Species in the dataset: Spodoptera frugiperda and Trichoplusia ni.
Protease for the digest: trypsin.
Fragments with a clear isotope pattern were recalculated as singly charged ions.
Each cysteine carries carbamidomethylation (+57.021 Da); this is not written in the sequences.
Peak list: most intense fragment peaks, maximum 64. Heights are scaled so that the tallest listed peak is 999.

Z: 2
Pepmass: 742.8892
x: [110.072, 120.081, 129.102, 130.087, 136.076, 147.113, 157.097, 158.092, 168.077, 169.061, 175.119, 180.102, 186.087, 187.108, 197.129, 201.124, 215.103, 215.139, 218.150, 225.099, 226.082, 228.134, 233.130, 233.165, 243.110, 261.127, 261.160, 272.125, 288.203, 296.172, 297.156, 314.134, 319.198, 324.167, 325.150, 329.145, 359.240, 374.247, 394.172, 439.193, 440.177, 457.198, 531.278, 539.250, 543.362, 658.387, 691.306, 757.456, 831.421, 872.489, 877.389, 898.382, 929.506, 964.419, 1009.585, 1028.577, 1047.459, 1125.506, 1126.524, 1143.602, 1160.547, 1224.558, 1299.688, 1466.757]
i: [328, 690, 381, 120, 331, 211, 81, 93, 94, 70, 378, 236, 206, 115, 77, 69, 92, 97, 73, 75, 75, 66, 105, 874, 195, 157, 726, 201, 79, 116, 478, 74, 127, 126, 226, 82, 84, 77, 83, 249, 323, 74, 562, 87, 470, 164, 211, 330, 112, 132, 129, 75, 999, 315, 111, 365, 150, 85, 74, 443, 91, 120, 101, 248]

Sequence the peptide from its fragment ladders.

The neutral mass of the precursor (m/z 742.8892, 2+) is 1483.764 Da.

Take water plus a proton (19.018) as the start and read the y series from the C-terminus:
y1 175.119: +156.101 = R
y2 288.203: +113.084 = L/I
y3 359.240: +71.037 = A
y5 543.362: +184.122 = possibly A + L/I
y6 658.387: +115.025 = D
y7 757.456: +99.069 = V
y8 872.489: +115.033 = D
y9 929.506: +57.017 = G
y10 1028.577: +99.071 = V
y11 1143.602: +115.025 = D
y? 1299.688: +156.086 = possibly R, or G + V
From: last y ion; to: whole peptide (MH+); difference: 185.08 = possibly A + N, or G + Q

The b-ion series, read from the N-terminus, with a start of 1.007 (one proton):
b2 186.087: +185.080 = possibly A + N, or G + Q
b3 243.110: +57.023 = G
b5 457.198: +214.088 = possibly D + V
b? 1126.524: +669.326 = a gap (residues unknown)
From the final b ion to the full peptide (MH+, water subtracted): 340.24 = a gap (residues unknown)

Between the cleavages of b 243.110 and y 1143.602, by the precursor mass: 99.07 = V

Putting the steps together: [185.080]GVDVGDVD[184.122]ALR. This is not a full sequence. Leu and Ile weigh the same, so both are written L.

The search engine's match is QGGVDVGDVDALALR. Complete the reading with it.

QG accounts for the 185.080 gap (calc. 185.080).
AL accounts for the 184.122 gap (calc. 184.121).
Whole peptide: calculated 1483.763 Da, measured 1483.764.

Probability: 99%
Matched peaks: 929.506: y9+, 543.362: y5+, 1143.602: y11+, 175.119: y1+, 1028.577: y10+, 757.456: y7+, 440.177: b5-NH3+, 439.193: b5-H2O+, 325.150: b4-NH3+, 186.087: b2+, 272.125: GVD internal, 243.110: b3+, 658.387: y6+, 872.489: y8+, 324.167: b4-H2O+, 1299.688: y13+, 168.077: b2-H2O+, 158.092: a2+, 539.250: b6-NH3+, 359.240: y3+, 329.145: GGVD internal, 288.203: y2+, 225.099: b3-H2O+, 226.082: b3-NH3+, 457.198: b5+, 1126.524: b12+, 169.061: b2-NH3+